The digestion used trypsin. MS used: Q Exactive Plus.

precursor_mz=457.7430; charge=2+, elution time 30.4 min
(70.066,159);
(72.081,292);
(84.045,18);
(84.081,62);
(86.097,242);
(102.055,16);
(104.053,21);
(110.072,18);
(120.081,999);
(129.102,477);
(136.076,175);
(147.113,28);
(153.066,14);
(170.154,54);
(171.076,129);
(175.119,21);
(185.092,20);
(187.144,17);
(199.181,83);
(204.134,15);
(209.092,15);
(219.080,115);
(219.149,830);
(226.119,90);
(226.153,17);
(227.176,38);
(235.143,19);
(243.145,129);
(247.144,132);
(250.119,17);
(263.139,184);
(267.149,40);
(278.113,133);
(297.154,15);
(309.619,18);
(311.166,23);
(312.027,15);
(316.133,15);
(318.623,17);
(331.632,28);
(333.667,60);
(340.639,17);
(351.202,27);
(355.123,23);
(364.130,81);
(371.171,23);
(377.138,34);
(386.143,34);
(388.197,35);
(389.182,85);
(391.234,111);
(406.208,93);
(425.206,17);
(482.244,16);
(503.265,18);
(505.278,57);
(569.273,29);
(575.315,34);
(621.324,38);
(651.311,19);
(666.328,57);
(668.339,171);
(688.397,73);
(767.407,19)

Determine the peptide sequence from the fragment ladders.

In neutral form, the 2+ precursor at m/z 457.7430 has a mass of 913.471 Da.

y ladder, read from the C-terminal end, beginning with water plus a proton (19.018):
y2 263.139: +244.121 = possibly F + P, or L/I + M
y3 391.234: +128.095 = K
y4 505.278: +114.044 = N
y5 668.339: +163.061 = Y
y6 767.407: +99.068 = V
Last y ion to MH+: 147.07 = F

So far the sequence reads FVYNK(244.121 Da), with masses in place of the unread parts.

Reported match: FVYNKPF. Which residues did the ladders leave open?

Gap 244.121 -> PF (244.121)
Its calculated mass is 913.470 Da, and the precursor gives 913.471.

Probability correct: 0.99
Assigned peaks:
Imm-F: 120.081
a2: 219.149
Imm-V: 72.081
y2: 263.139
Imm-Y: 136.076
y5: 668.339
Imm-P: 70.066
int(YN): 278.113
b2: 247.144
int(NK): 243.145
y3: 391.234
int(YNK): 406.208
Imm-K-NH3: 84.081
y4: 505.278
y5-NH3: 651.311
y6: 767.407
int(KP): 226.153
int(YN-CO): 250.119